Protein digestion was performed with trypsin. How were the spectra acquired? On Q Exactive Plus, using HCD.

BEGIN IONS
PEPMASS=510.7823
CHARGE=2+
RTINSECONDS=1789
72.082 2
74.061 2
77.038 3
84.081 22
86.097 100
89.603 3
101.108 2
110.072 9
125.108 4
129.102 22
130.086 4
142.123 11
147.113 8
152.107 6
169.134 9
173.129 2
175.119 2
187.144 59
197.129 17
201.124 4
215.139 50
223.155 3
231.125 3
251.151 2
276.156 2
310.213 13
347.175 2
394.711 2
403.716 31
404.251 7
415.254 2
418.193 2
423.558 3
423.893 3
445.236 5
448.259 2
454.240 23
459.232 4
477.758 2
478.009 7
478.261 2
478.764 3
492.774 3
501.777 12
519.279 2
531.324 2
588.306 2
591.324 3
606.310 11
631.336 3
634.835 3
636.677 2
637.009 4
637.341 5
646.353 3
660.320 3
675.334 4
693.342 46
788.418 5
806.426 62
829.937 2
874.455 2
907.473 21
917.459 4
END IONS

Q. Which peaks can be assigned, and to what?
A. immonium T at 74.061, immonium K-17 at 84.081, immonium L/I at 86.097, immonium K at 101.108, y1-18 at 129.102, y1-17 at 130.086, y1 at 147.113, int(LS-28) at 173.129, a2 at 187.144, b2-18 at 197.129, int(LS) at 201.124, b2 at 215.139, y2 at 276.156, b3-18 at 310.213, y6(2+) at 347.175, y7-18(2+) at 394.711, y7(2+) at 403.716, y3 at 404.251, b4 at 415.254, int(SSDK) at 418.193, y8-18(2+) at 445.236, y8(2+) at 454.240, precursor-18(2+) at 501.777, y4 at 519.279, y5 at 606.310, y6-18 at 675.334, y6 at 693.342, y7-18 at 788.418, y7 at 806.426, b8 at 874.455, y8 at 907.473

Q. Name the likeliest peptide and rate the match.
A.
1) LTLSSDKEK [high, 99%]

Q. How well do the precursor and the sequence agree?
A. The error is +0.2 ppm relative to the theoretical m/z of 510.7822.